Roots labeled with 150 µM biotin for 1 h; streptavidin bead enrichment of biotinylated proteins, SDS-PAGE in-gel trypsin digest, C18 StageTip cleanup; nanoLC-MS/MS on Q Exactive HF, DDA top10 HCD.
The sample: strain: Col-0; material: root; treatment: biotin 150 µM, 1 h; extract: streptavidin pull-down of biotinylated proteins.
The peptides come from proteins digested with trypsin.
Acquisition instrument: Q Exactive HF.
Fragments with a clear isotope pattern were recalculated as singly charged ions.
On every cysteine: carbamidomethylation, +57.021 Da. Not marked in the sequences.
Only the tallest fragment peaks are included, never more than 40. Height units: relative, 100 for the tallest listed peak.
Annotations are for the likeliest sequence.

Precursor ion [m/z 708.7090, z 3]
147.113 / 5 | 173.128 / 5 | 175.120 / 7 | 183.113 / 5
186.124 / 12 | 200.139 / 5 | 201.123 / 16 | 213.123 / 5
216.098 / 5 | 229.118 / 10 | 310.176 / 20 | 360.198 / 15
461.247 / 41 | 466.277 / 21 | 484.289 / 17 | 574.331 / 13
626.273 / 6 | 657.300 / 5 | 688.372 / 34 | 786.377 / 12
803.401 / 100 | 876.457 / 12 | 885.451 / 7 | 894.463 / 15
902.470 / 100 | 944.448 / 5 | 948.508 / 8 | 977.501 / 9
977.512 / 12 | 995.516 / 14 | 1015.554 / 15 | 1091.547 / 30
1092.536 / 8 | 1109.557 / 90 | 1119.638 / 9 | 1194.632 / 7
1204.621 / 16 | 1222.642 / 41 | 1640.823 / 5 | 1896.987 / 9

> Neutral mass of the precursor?
Neutral mass = 3 × (m/z − 1.00728) = 2123.105 Da.

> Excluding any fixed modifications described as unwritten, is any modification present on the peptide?
No reportable modification.

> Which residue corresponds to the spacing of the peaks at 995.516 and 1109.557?
A residue mass of 114.043, that of asparagine (N), matches the observed gap of 114.041.

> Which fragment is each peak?
y1 (175.120); a2 (201.123); internal TN (216.098); b2 (229.118); b3-H2O (310.176); y3 (360.198); y4 (461.247); b4-H2O (466.277); b4 (484.289); y5 (574.331); y6 (688.372); y7-NH3 (786.377); y7 (803.401); b8-H2O (876.457); y8-NH3 (885.451); b8 (894.463); y8 (902.470); y17++ (948.508); b9-H2O (977.501); b9 (995.516); y9 (1015.554); b10-H2O (1091.547); b10-NH3 (1092.536); b10 (1109.557); b11 (1222.642); y15 (1640.823)

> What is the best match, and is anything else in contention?
EVVRPPTDTNIVDNLTGQR
Reliability: 0.99